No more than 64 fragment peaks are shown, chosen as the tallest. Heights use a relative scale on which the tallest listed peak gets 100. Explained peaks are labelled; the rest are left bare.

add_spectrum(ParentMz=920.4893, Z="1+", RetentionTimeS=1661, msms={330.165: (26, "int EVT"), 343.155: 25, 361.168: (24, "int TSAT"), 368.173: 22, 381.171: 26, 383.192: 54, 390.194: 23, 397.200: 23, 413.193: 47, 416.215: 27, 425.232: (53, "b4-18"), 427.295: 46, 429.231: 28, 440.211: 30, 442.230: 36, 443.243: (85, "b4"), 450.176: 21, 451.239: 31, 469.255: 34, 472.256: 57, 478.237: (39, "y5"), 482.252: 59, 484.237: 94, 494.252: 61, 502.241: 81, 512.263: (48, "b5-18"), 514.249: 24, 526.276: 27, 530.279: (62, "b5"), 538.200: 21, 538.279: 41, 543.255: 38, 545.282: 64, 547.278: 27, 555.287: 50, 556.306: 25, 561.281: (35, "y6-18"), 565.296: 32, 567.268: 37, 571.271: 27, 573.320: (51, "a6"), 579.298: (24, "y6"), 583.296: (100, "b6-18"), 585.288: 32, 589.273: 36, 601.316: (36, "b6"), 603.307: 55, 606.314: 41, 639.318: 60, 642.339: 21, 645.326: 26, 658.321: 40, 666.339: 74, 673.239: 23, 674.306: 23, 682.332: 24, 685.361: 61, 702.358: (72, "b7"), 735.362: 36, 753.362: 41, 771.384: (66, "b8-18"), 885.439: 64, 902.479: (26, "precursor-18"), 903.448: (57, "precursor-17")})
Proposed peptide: LEVTSATSL
Confidence: 99%
Mods: none | Monoisotopic mass: 919.4862 Da | Backbone bonds with an ion: 5 of 8 | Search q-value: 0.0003 | Protein: Leucine-rich repeat-containing protein 47 (LRRC47, Q8N1G4) | Protein positions: 481-489 | Observed mass: 919.482 Da

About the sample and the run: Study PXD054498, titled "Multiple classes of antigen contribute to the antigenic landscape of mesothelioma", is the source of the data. The specimen is from Homo sapiens. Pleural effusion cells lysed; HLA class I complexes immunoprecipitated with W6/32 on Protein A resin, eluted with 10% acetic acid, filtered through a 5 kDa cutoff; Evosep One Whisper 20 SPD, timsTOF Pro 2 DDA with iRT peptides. Keep in mind that nobody digested this sample with a protease before measuring it. Instrument: Bruker Daltonics timsTOF series.